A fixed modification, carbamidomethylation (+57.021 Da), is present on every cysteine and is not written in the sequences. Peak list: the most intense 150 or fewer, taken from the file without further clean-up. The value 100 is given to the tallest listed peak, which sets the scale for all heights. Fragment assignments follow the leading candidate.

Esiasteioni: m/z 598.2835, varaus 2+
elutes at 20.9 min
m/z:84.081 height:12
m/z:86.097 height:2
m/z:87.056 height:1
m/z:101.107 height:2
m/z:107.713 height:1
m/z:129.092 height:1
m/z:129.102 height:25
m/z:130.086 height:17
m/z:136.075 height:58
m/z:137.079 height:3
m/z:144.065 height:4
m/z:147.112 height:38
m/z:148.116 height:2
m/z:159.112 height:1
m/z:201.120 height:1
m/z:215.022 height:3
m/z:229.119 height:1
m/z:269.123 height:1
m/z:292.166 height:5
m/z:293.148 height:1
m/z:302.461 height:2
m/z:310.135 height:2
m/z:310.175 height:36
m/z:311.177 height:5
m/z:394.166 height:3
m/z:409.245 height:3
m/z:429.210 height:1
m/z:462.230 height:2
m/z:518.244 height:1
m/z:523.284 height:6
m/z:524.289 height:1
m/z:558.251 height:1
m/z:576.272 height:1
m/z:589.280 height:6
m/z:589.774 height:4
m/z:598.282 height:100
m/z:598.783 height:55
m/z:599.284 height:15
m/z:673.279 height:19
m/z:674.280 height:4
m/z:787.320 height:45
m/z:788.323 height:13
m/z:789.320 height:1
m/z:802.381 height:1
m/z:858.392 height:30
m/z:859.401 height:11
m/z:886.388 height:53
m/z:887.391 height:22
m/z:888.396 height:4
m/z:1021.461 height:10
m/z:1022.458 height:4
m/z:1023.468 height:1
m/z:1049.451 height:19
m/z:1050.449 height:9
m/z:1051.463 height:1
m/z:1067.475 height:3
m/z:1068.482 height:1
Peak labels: 147.112 y1 +K; 310.175 y2 +Y; 409.245 y3 +V; 523.284 y4 +N; 462.230 y7^2 +RED; 144.065 b1 +[Acetyl]-T; 429.210 b3 +ER; 558.251 b4 +E; 673.279 b5 +D; 787.320 b6 +N; 394.166 b6^2; 886.388 b7 +V; 1049.451 b8 +Y; 129.102 y1-H2O; 130.086 y1-NH3; 292.166 y2-H2O; 293.148 y2-NH3; 518.244 y8-NH3^2; 858.392 a7; 1021.461 a8; 589.280 parent-H2O^2; 589.774 parent-NH3^2; 598.282 parent^2; 84.081 Imm-K-NH3; 87.056 Imm-N; 101.107 Imm-K; 136.075 Imm-Y; 137.079 Imm-Y+i; 148.116 y1+i; 311.177 y2+i; 524.289 y4+i; 598.783 parent^2+i; 599.284 parent^2+2i; 674.280 b5+i; 788.323 b6+i; 789.320 b6+2i; 859.401 a7+i; 887.391 b7+i; 888.396 b7+2i; 1022.458 a8+i; 1023.468 a8+2i; 1050.449 b8+i
Best hit: [Acetyl]-TEREDNVYK, 99%
Modified residues: acetylation on the N-terminus
Formula: C50H78N14O20
Monoisotopic mass: 1194.5517 Da
Share of listed intensity explained: 97%
Organism: Nasonia vitripennis
Order not shown by the fragments: none

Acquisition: The analysed material came from Nasonia vitripennis. Digestion: trypsin. MS/MS acquired on Q Exactive HF.